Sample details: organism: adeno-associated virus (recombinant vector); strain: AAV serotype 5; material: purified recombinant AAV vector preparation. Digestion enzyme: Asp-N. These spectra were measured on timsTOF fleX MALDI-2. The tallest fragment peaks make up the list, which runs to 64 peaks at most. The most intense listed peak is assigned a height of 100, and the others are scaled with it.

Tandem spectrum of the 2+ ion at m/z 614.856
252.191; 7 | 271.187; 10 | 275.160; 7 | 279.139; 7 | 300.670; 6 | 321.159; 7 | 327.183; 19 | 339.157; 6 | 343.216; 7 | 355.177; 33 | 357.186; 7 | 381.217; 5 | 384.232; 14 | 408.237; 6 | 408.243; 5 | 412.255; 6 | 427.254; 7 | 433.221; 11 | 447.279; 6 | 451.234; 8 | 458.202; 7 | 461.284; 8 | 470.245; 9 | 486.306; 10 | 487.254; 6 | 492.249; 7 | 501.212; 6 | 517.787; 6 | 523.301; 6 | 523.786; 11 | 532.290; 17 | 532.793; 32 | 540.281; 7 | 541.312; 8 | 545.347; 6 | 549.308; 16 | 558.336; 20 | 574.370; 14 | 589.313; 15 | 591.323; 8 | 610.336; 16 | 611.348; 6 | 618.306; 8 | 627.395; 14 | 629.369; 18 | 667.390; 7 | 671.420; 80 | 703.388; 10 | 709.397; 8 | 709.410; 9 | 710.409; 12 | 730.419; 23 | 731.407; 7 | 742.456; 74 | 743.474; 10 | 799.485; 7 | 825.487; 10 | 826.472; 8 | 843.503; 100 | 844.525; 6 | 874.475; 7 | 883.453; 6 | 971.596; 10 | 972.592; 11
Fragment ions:
y5 574.37
y6 671.42
y7 742.46
y8 843.50
y9 971.60
y9++ 486.31
b5 487.25
b11++ 549.31
y8-H2O 825.49
y8-NH3 826.47
b6-H2O 540.28
y9 M+1 972.59
ID: EGAKTAPTGKRI (0.99)
Elemental formula: C52H93N17O17; Theoretical neutral mass: 1227.6935 Da; Share of listed intensity explained: 40%; Residues the ladder does not order: E1-A3, T8-R11